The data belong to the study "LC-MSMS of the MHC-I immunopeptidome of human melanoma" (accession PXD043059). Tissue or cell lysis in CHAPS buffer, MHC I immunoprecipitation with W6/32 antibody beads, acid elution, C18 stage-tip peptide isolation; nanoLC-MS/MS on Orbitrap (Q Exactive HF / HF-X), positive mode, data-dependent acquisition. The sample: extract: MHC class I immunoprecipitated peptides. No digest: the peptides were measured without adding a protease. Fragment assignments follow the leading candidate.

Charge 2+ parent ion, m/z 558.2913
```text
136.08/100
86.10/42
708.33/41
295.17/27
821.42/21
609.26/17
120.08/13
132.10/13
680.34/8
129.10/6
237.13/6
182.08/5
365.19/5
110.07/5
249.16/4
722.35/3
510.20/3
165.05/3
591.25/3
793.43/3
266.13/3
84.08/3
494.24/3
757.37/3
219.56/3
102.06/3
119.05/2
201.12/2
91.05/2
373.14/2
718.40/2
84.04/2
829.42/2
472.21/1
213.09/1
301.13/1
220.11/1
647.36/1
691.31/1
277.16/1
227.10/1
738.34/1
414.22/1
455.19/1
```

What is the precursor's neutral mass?
1114.568 Da. Working: subtract the proton mass 1.00728 from the m/z, then multiply by 2.

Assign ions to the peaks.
{"y1 +L": 132.10, "y2 +Y": 295.17, "b2 +VH": 237.13, "b3 +Q": 365.19, "b4 +E": 494.24, "b5 +D": 609.26, "b6 +V": 708.33, "b7 +I": 821.42, "y2-H2O": 277.16, "b5-H2O": 591.25, "a6": 680.34, "internal HQ": 266.13, "internal QED": 373.14, "internal QEDV": 472.21, "internal HQED": 510.20, "imm(E-H2O)": 84.04, "imm(L/I)": 86.10, "imm(E)": 102.06, "imm(H)": 110.07, "imm(Y)": 136.08}

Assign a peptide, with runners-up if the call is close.
VHQEDVIYL, 99%

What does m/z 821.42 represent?
m/z 821.42 represents b7, namely the first 7 residues (VHQEDVI), charge 1+.

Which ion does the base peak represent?
mz=136.08; ion=imm(Y); description=the immonium ion of tyrosine

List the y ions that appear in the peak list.
y1 and y2.

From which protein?
Long-chain fatty acid transport protein 3 (SLC27A3, Q5K4L6), residues 317 to 325.